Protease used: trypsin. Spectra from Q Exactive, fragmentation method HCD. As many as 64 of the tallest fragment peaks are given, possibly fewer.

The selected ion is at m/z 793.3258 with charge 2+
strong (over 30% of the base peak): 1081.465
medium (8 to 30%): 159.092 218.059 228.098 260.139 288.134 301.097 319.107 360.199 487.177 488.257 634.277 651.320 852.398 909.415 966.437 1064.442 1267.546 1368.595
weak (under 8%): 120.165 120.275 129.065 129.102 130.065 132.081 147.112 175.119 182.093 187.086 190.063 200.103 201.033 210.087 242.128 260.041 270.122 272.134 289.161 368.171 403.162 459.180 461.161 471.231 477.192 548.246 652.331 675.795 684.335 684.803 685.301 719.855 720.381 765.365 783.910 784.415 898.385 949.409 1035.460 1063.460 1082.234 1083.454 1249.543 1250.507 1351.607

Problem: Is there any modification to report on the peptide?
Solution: Yes, carbamidomethylation on C2 and deamidation on N5.

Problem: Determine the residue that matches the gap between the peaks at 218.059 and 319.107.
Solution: The observed gap, 101.048, agrees with the residue mass of threonine (T), 101.048.

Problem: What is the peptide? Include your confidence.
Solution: GC(cam)TWN(deam)GGSNYQANR (prob. 99%)

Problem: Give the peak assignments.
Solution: immonium W at 159.092, y1 at 175.119, a2 at 190.063, internal-QA at 200.103, b2 at 218.059, internal-TW-CO at 260.139, internal-TW-H2O at 270.122, y2-NH3 at 272.134, internal-TW at 288.134, y2 at 289.161, b3-H2O at 301.097, b3 at 319.107, y3 at 360.199, internal-TWN(deam) at 403.162, y4-NH3 at 471.231, b4-H2O at 487.177, y4 at 488.257, y11(2+) at 634.277, y5 at 651.320, y12-H2O(2+) at 675.795, y12(2+) at 684.803, y6 at 765.365, y7 at 852.398, y8 at 909.415, y9-NH3 at 949.409, y9 at 966.437, y10-H2O at 1063.460, y10-NH3 at 1064.442, y10 at 1081.465, y11-H2O at 1249.543, y11-NH3 at 1250.507, y11 at 1267.546, y12 at 1368.595

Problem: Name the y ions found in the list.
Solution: y1, y2, y3, y4, y5, y6, y7, y8, y9, y10, y11 and y12.